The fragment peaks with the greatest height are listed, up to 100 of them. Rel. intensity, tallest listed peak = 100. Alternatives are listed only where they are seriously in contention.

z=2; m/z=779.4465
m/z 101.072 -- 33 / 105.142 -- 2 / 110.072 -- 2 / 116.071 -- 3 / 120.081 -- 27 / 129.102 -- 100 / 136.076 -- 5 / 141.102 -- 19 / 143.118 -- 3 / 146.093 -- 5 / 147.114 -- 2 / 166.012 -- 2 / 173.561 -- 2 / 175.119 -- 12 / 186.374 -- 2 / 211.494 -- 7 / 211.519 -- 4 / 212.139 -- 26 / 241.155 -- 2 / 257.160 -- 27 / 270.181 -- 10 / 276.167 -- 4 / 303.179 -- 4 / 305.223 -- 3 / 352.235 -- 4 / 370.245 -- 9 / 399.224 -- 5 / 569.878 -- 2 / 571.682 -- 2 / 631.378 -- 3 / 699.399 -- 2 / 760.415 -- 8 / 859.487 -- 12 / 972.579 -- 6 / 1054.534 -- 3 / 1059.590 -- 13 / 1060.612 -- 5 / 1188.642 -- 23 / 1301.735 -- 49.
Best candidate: [+57.0215]-AKLESLVEELITR (0.50); else AK[+57.0215]LESLVEELITR (0.25); else another sequence or form (0.25)
Neutral mass: 1556.878 Da
Annotation under the best match: 1301.74 (y11), 101.07 (a1), 257.16 (b2), 1188.64 (y10), 1059.59 (y9), 175.12 (y1), 859.49 (y7), 370.25 (b3), 760.42 (y6), 972.58 (y8), 276.17 (y2), 352.24 (b3-H2O), 631.38 (y5), 699.40 (b6)

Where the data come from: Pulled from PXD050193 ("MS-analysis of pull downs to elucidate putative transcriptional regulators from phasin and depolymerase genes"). Taxonomy: Cupriavidus necator H16. Recorded for this sample: strain: Re2058/pCB113 (derived from H16); material: promoter pull-down eluate from crude protein extract; medium: mineral salts medium with canola oil and urea; treatment: promoter DNA pull-down. enzyme=trypsin. The instrument was Q Exactive HF. Processing: isotope clusters collapsed and converted to charge 1; other peaks left as measured.